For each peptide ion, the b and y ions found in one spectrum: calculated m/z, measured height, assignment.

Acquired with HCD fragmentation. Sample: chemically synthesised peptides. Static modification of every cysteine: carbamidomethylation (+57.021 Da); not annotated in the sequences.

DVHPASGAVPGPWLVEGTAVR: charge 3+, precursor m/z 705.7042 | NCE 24
'175.119' '0.03' (y1)
'274.187' '0.01' (y2)
'345.224' '0.02' (y3)
'352.162' '0.05' (b3)
'368.175' '0.04' (b8^2+)
'446.272' '0.02' (y4)
'503.294' '0.17' (y5)
'543.272' '0.02' (b12^2+)
'564.314' '0.23' (y10^2+)
'592.825' '0.03' (y11^2+)
'632.336' '0.25' (y6)
'636.312' '0.12' (b13^2+)
'641.351' '1.00' (y12^2+)
'690.885' '0.02' (y13^2+)
'692.854' '0.19' (b14^2+)
'731.405' '0.36' (y7)
'735.342' '0.19' (b8)
'742.388' '0.06' (b15^2+)
'834.410' '0.74' (b9)
'835.420' '0.30' (b17^2+)
'844.489' '0.11' (y8)
'885.944' '0.01' (b18^2+)
'970.997' '0.01' (b20^2+)
'988.485' '0.11' (b11)
'1030.568' '0.04' (y9)
'1127.621' '0.03' (y10)
'1184.642' '0.08' (y11)
'1271.617' '0.02' (b13)
'1281.695' '0.10' (y12)

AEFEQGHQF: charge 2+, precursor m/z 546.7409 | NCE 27
'166.086' '0.06' (y1)
'201.087' '0.97' (b2)
'294.145' '0.10' (y2)
'308.646' '0.02' (y5^2+)
'348.155' '0.19' (b3)
'373.167' '0.03' (y6^2+)
'400.172' '0.01' (b7^2+)
'431.204' '0.13' (y3)
'446.701' '0.49' (y7^2+)
'464.201' '0.02' (b8^2+)
'477.198' '0.08' (b4)
'488.225' '0.42' (y4)
'511.222' '0.03' (y8^2+)
'605.257' '0.02' (b5)
'616.284' '0.56' (y5)
'662.278' '0.01' (b6)
'745.326' '0.49' (y6)
'799.337' '0.03' (b7)
'892.395' '1.00' (y7)
'927.396' '0.03' (b8)
'1021.437' '0.03' (y8)

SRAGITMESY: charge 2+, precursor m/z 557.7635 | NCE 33
'182.081' '0.98' (y1)
'244.140' '0.02' (b2)
'269.113' '0.63' (y2)
'359.189' '0.02' (b7^2+)
'372.199' '0.03' (b4)
'398.156' '0.02' (y3)
'485.283' '0.17' (b5)
'586.331' '0.31' (b6)
'717.371' '0.48' (b7)
'846.414' '1.00' (b8)
'933.446' '0.43' (b9)